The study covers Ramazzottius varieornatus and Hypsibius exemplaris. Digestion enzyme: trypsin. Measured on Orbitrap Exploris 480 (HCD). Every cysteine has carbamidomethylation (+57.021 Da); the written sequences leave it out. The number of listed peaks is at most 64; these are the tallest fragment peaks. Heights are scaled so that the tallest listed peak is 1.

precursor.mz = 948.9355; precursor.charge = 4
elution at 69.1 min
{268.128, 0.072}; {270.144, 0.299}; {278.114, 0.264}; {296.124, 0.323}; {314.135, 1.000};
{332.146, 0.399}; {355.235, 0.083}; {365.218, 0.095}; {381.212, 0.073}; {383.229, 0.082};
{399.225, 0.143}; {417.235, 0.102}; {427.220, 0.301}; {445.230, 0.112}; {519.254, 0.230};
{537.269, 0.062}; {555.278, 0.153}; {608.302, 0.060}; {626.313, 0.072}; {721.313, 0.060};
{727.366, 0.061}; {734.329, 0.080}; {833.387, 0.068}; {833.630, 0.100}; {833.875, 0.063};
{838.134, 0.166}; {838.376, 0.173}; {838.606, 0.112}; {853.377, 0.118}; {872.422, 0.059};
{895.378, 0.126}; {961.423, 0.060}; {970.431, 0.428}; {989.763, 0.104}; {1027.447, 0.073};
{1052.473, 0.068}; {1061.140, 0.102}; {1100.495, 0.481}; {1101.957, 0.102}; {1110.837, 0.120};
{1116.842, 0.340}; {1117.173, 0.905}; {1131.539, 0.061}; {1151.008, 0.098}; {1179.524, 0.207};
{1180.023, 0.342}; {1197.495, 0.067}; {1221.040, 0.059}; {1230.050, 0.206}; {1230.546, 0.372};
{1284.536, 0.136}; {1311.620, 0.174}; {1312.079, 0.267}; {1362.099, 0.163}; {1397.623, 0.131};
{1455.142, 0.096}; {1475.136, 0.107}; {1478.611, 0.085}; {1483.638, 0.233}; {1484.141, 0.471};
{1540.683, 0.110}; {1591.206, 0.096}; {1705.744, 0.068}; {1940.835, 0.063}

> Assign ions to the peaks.
519.254 = y4 | 721.313 = y6 | 895.378 = y8 | 1197.495 = y11 | 1284.536 = y12 | 1478.611 = y14 | 1705.744 = y17 | 853.377 = y17^2 | 970.431 = y19^2 | 1100.495 = y21^2 | 1151.008 = y22^2 | 1179.524 = y23^2 | 1230.050 = y24^2 | 1362.099 = y26^2 | 1397.623 = y27^2 | 1455.142 = y28^2 | 1483.638 = y29^2 | 1116.842 = y33^3 | 332.146 = b3 | 445.230 = b4 | 961.423 = y19-H2O^2 | 1221.040 = y24-H2O^2 | 1475.136 = y29-NH3^2 | 314.135 = b3-H2O | 427.220 = b4-H2O | 417.235 = a4 | 270.144 = internal PAT | 383.229 = internal TIPA | 555.278 = internal PATLGD | 1117.173 = y33^3 isotope | 1180.023 = y23^2 isotope | 1230.546 = y24^2 isotope | 1484.141 = y29^2 isotope

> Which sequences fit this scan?
1) ETTIPATLGDATYTGTPYPHGGLGHSSSQSSSDSQER | 99%

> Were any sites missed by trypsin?
Count: 0.

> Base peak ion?
Peak m/z 314.135 -> b3-H2O: the first 3 residues (ETT), charge 1+ after loss of water.

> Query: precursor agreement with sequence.
That is an error of -0.5 ppm, since the calculated m/z is 948.9359.